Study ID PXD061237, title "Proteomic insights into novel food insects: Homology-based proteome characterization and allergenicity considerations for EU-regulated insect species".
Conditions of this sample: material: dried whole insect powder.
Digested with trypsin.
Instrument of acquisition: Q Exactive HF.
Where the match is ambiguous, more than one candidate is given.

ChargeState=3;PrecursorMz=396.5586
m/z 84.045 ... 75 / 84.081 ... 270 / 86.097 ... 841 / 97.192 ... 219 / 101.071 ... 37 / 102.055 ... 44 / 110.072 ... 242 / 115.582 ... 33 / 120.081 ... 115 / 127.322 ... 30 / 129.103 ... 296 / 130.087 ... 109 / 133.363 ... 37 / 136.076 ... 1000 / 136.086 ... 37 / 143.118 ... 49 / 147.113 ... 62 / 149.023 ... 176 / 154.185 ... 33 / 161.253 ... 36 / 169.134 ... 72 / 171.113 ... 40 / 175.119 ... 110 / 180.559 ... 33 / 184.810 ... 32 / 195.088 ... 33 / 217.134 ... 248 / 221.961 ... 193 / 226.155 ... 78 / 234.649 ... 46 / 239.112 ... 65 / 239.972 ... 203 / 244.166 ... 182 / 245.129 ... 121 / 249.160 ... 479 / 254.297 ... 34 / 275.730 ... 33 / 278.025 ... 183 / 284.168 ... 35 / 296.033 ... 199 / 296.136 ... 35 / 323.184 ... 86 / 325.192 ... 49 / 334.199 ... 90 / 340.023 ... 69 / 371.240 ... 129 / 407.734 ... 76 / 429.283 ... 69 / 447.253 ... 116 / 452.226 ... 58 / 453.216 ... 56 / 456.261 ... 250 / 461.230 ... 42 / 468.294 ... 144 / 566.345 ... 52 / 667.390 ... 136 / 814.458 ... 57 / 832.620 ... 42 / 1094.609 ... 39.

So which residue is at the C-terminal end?
Lysine, symbol K.

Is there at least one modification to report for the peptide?
The answer is no.

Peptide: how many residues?
The peptide has 10 residues.

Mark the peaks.
84.08 = imm K-NH3, 86.10 = imm L/I, 110.07 = imm H, 120.08 = imm F, 129.10 = y(1)-H2O, 130.09 = y(1)-NH3, 136.08 = imm Y, 147.11 = y(1), 195.09 = int HG, 217.13 = int PF-CO, 226.16 = y(2)-H2O, 244.17 = y(2), 245.13 = int PF, 249.16 = a(2), 296.14 = int THG, 323.18 = int HGK, 325.19 = y(6)-H2O^2, 334.20 = y(6)^2, 407.73 = y(7)^2, 429.28 = y(4), 447.25 = y(8)-H2O^2, 456.26 = y(8)^2, 566.35 = y(5), 667.39 = y(6), 814.46 = y(7)

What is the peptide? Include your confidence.
YLPFTHGKPK
Chance of being right: 99%

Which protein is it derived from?
Protein RER1 (GEV33_010248, A0A8J6LGQ9, Tenebrio molitor), residues 135 to 144.

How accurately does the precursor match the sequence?
From the calculated m/z, 396.5572, an error of +3.4 ppm follows.

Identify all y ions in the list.
y1, y2, y4, y5, y6, y7 and y8.

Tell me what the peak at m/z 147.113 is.
The ion observed at m/z 147.113 is y(1). It represents the last residue (K), charge 1+.